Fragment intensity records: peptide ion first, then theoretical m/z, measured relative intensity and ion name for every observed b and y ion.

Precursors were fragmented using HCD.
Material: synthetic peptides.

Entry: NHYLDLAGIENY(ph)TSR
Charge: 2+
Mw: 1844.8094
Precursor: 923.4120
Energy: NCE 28
peakList:
- [252.109, 100, "b2"]
- [415.172, 73, "b3"]
- [1019.419, 69, "y8"]
- [1431.652, 52, "y12"]
- [1318.568, 46, "y11"]
- [1203.541, 44, "y10"]
- [1090.456, 43, "y9"]
- [1594.715, 40, "y13"]
- [643.283, 36, "b5"]
- [827.405, 31, "b7"]
- [962.398, 23, "y7"]
- [756.367, 13, "b6"]
- [849.314, 13, "y6"]
- [866.391, 12, "y14²⁺"]
- [528.257, 10, "b4"]
- [175.119, 7, "y1"]
- [720.271, 7, "y5"]

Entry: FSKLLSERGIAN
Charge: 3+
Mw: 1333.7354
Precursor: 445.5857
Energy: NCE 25
peakList:
- [133.061, 100, "y1"]
- [601.848, 64, "b11²⁺"]
- [566.330, 48, "b10²⁺"]
- [204.098, 19, "y2"]
- [509.788, 16, "b9²⁺"]
- [594.341, 13, "y11²⁺"]
- [476.287, 12, "b4"]
- [235.108, 8, "b2"]
- [363.203, 5, "b3"]
- [481.277, 5, "b8²⁺"]
- [589.371, 5, "b5"]
- [746.379, 5, "y7"]
- [550.825, 4, "y10²⁺"]
- [295.189, 2, "b5²⁺"]
- [530.305, 2, "y5"]
- [338.705, 1, "b6²⁺"]
- [859.463, 1, "y8"]
- [1018.568, 1, "b9"]

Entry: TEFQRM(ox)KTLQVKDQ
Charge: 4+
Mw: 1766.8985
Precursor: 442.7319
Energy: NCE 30
peakList:
- [513.277, 100, "y12³⁺"]
- [147.076, 59, "y1"]
- [556.291, 59, "y13³⁺"]
- [489.267, 35, "y4"]
- [231.098, 33, "b2"]
- [390.198, 28, "y3"]
- [617.325, 21, "y5"]
- [262.103, 16, "y2"]
- [730.409, 12, "y6"]
- [464.254, 8, "y11³⁺"]
- [421.568, 7, "y10³⁺"]
- [631.848, 5, "y10²⁺"]
- [831.457, 5, "y7"]
- [416.232, 4, "y7²⁺"]
- [309.166, 2, "y5²⁺"]